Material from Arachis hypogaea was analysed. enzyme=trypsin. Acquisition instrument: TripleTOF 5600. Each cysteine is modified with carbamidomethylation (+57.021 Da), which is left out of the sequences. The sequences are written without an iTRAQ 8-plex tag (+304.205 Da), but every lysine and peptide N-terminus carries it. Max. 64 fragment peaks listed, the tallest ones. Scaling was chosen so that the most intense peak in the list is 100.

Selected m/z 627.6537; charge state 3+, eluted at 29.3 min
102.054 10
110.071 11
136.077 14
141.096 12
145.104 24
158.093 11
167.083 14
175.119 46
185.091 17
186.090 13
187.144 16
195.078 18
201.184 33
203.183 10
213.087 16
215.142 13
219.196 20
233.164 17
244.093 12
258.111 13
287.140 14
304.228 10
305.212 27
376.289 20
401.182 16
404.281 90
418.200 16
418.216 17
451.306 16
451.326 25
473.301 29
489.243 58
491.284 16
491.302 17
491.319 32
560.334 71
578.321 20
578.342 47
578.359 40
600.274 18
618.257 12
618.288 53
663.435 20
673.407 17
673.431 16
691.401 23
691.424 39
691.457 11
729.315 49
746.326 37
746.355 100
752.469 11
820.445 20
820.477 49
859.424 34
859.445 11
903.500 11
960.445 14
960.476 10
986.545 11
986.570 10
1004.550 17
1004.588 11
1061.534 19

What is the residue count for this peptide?
Peptide length = 14 residues.

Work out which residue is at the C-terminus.
Arginine, i.e. R.

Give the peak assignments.
102.05  imm. E
158.09  y1-17
175.12  y1
244.09  internal NE
258.11  internal QE
287.14  y2-17
305.21  cleaved tag
376.29  a1
401.18  y3-17
404.28  b1
418.20  y3
473.30  b2-18
489.24  y4
491.32  b2
560.33  b3-18
578.34  b3
600.27  y5-18
618.29  y5
663.44  a4
673.41  b4-18
691.42  b4
729.32  y6-17
746.36  y6
820.48  b5
859.42  y7
903.50  b6-18
960.48  y8
1004.55  b7-18
1061.53  y9

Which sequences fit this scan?
- VSSLETTLQEANER (very strong)

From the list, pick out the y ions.
y1, y3, y4, y5, y6, y7, y8 and y9.

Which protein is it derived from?
WIT1/2 N-terminal helical bundle domain-containing protein (Ahy_A03g016214, A0A445E2K3), residues 676 to 689 (not unique: other genes encoding it, 1).

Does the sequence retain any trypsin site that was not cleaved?
No, none.

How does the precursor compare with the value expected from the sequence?
Theoretical m/z 627.6671; mass error -21.3 ppm.